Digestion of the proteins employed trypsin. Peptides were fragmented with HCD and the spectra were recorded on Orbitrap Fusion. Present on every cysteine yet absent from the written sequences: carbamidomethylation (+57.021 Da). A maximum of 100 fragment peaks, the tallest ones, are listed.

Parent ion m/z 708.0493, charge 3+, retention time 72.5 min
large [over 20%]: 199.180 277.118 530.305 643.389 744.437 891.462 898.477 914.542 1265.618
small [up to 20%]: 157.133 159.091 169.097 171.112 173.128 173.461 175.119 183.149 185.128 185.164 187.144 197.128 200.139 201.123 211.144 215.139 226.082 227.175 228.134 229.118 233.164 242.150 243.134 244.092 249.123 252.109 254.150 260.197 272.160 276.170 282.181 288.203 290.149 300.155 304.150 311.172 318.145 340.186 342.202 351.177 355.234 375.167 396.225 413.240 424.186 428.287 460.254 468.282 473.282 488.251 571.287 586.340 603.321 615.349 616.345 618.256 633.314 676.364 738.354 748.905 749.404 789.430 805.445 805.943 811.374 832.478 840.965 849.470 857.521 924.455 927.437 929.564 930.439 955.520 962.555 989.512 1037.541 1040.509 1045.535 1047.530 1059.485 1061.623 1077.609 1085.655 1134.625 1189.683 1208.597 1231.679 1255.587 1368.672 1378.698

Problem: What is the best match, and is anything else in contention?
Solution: {"FEFKPLEPGYGITIGNALR": 0.99}

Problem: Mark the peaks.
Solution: 157.133 (int. AL-CO), 171.112 (int. GI), 175.119 (y1), 183.149 (int. PL-CO), 185.128 (int. AL), 187.144 (int. IT-CO), 197.128 (int. IT-H2O), 211.144 (int. PL), 215.139 (int. IT), 243.134 (int. LE), 249.123 (a2), 254.150 (int. GIT-H2O), 272.160 (int. GIT), 276.170 (int. FK), 277.118 (b2), 288.203 (y2), 318.145 (int. PGY), 340.186 (int. PLE), 375.167 (int. PGYG), 424.186 (b3), 468.282 (int. KPLE), 473.282 (y4), 488.251 (int. PGYGI), 530.305 (y5), 616.345 (y12(2+)), 633.314 (b11(2+)), 643.389 (y6), 744.437 (y7), 857.521 (y8), 891.462 (b7), 914.542 (y9), 1045.535 (b9), 1077.609 (y10), 1134.625 (y11), 1208.597 (b10), 1231.679 (y12), 1265.618 (b11), 1378.698 (b12)

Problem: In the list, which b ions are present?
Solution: b2, b3, b7, b9, b10, b11 and b12.